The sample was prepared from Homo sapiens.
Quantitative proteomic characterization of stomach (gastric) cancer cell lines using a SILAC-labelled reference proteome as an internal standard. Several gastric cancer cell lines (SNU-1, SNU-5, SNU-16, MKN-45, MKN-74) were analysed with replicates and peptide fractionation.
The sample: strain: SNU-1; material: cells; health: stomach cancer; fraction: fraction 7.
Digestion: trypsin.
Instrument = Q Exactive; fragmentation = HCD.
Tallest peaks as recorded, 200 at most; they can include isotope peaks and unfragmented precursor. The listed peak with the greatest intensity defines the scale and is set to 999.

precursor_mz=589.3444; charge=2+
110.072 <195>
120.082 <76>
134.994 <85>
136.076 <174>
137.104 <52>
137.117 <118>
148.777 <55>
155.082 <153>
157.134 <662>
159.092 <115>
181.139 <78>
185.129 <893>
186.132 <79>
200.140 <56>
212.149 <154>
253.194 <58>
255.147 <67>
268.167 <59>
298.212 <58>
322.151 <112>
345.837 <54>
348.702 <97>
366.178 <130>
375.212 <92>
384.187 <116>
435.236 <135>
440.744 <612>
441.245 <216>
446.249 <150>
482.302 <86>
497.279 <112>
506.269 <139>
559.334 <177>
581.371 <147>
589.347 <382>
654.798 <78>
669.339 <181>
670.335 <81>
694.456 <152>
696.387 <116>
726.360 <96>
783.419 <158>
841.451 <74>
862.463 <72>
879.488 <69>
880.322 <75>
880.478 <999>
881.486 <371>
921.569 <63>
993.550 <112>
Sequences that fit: {"AIIPSHLAYGK(+8)": 0.99}
Elemental formula: C49[13C]6H88N12[15N]2O14; Intensity explained: 77%; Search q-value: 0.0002; Organism: Homo sapiens
Labelled peaks: 212.149 y2; 375.212 y3; 446.249 y4; 559.334 y5; 696.387 y6; 348.702 y6++; 783.419 y7; 880.478 y8; 440.744 y8++; 993.550 y9; 497.279 y9++; 185.129 b2; 298.212 b3; 482.302 b5; 137.117 y1-H2O; 862.463 y8-H2O; 157.134 a2; 589.347 parent++; 322.151 int PSH; 435.236 int IPSH; 506.269 int PSHLA; 669.339 int PSHLAY; 110.072 immonium H; 136.076 immonium Y; 186.132 b2 13C; 441.245 y8++ 13C; 881.486 y8 13C